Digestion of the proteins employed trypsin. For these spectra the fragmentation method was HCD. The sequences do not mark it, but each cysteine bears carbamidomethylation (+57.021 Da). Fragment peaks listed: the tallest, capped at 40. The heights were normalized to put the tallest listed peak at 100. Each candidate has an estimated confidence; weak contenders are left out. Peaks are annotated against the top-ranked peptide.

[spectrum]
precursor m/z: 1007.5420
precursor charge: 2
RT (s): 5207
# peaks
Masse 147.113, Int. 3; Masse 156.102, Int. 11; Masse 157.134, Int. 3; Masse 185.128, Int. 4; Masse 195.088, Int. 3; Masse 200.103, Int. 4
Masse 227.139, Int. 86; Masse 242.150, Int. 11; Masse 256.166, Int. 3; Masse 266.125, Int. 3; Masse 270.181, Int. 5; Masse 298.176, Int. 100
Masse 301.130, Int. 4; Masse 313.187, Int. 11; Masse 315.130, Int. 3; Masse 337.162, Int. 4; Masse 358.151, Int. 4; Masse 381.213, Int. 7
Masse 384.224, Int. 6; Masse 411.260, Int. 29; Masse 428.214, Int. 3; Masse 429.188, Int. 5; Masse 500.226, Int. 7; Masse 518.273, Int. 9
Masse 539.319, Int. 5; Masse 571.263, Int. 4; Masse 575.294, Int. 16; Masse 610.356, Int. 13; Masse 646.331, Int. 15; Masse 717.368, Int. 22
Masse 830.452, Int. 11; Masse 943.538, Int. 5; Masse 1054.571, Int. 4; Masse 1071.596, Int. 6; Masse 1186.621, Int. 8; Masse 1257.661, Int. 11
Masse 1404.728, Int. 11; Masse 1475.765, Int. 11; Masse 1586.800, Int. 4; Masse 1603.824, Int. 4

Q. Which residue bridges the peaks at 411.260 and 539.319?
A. Observed 128.059, residue mass 128.059, matched to glutamine (Q).

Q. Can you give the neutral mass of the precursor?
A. 2013.069 Da, where the mass equals 2 times (m/z − 1.00728).

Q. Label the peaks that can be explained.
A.
147.113 → y1 +K
381.213 → y3 +YA
518.273 → y4 +H
575.294 → y5 +G
646.331 → y6 +A
717.368 → y7 +A
830.452 → y8 +I
943.538 → y9 +L
1071.596 → y10 +Q
1186.621 → y11 +D
1257.661 → y12 +A
1404.728 → y13 +F
1475.765 → y14 +A
1603.824 → y15 +Q
156.102 → b1 +(ac)-I
227.139 → b2 +A
298.176 → b3 +A
411.260 → b4 +L
539.319 → b5 +Q
610.356 → b6 +A
1054.571 → y10-NH3
1586.800 → y15-NH3
270.181 → a3
157.134 → internal AL-CO
185.128 → internal AL
195.088 → internal GH
200.103 → internal QA
242.150 → internal LQ
256.166 → internal AAL
266.125 → internal AGH
301.130 → internal HY
313.187 → internal ALQ
315.130 → internal ADQ
337.162 → internal AAGH
358.151 → internal GHY
384.224 → internal AALQ
428.214 → internal ADQL
429.188 → internal AGHY

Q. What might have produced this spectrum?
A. (ac)-IAALQAFADQLIAAGHYAK (near certain)